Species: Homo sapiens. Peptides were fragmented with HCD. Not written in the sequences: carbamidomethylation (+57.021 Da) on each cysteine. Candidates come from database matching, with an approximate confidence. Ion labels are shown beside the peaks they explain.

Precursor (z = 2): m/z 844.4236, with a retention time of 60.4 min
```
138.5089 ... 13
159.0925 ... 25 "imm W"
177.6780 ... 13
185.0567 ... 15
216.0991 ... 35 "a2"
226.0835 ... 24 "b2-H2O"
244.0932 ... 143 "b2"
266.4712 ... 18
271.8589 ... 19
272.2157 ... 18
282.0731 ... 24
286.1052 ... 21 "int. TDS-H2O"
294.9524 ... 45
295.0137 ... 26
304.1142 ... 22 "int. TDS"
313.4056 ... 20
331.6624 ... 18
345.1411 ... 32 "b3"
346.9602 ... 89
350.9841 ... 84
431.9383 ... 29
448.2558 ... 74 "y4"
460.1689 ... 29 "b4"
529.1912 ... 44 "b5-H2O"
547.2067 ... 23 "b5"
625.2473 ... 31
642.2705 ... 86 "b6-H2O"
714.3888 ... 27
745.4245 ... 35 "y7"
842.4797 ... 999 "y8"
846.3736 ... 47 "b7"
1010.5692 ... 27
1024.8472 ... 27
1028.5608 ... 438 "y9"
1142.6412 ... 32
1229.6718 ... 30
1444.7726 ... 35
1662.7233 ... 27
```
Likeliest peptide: NETDSIWPPSIFGPK
Match confidence: high
Theoretical neutral mass: 1686.8253 Da
Intensity explained: 76%
Backbone bonds with an ion: 8 of 14
Taxon: Homo sapiens
Residues the ladder does not order: N1-E2, P9-I11, F12-K15